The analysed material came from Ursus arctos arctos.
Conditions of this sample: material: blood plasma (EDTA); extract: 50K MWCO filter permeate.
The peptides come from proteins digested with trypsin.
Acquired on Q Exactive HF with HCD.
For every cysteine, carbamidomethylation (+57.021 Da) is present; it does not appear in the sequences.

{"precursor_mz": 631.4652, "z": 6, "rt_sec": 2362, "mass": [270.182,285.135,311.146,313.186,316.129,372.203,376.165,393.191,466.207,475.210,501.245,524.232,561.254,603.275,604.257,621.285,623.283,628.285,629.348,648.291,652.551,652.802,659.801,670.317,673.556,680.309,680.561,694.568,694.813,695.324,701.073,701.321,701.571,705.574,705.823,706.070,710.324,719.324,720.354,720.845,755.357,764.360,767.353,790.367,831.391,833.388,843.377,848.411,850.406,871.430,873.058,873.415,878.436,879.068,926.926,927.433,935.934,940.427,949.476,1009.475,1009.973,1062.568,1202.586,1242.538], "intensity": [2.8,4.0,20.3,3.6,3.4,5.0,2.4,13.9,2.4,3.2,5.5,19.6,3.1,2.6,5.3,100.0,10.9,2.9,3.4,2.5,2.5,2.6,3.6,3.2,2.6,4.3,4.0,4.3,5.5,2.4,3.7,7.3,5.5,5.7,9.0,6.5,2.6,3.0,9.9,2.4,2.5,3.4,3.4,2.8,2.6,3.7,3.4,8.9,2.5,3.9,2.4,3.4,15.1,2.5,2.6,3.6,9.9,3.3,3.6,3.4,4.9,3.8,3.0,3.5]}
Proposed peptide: GKWEKPFEAEHTSVEDFHVDEHTTVQVPMMSR (almost certain, 99%)
Modifications: none
Formula: C166H247N45O53S2
Calculated monoisotopic mass: 3782.7457 Da
Bond coverage: 17 of 31
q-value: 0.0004
Assignments: y3 (393.191); y4 (524.232); y5 (621.285); y5²⁺ (311.146); y6 (720.354); y7 (848.411); b3 (372.203); b4 (501.245); b5 (629.348); b10 (1202.586); b11²⁺ (670.317); b12²⁺ (720.845); b13²⁺ (764.360); b16²⁺ (935.934); b17²⁺ (1009.475); b20³⁺ (790.367); b21³⁺ (833.388); b22³⁺ (879.068); y3-NH3 (376.165); y5-H2O (603.275); y5-NH3 (604.257); y7-NH3 (831.391); b13-H2O²⁺ (755.357); b16-H2O²⁺ (926.926); internal FH (285.135); internal WE (316.129); b16-H2O²⁺+i (927.433); b17²⁺+i (1009.973)